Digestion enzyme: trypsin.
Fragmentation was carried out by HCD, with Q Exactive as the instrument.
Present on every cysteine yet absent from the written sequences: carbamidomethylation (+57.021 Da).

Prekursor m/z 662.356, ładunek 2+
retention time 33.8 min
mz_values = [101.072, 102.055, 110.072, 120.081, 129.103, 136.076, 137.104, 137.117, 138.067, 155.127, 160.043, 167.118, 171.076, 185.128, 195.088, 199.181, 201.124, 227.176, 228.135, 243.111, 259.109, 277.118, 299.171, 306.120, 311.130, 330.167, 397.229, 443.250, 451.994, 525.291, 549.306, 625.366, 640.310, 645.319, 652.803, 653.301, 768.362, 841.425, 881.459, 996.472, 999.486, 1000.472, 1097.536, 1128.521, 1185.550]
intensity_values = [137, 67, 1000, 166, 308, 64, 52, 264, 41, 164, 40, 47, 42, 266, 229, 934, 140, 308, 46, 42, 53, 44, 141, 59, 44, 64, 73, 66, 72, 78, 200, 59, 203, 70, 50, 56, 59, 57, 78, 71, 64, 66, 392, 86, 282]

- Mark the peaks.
  155.127 [y1+], 397.229 [y3+], 525.291 [y4+], 640.310 [y5+], 768.362 [y6+], 881.459 [y7+], 996.472 [y8+], 1097.536 [y9+], 227.176 [b2+], 443.250 [b4+], 137.117 [y1-H2O+], 199.181 [a2+], 330.167 [int. ITD], 101.072 [immonium Q]

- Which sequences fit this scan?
  LITDLQDQNQK(+8.01), probability 0.99

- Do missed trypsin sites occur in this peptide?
  The peptide contains none.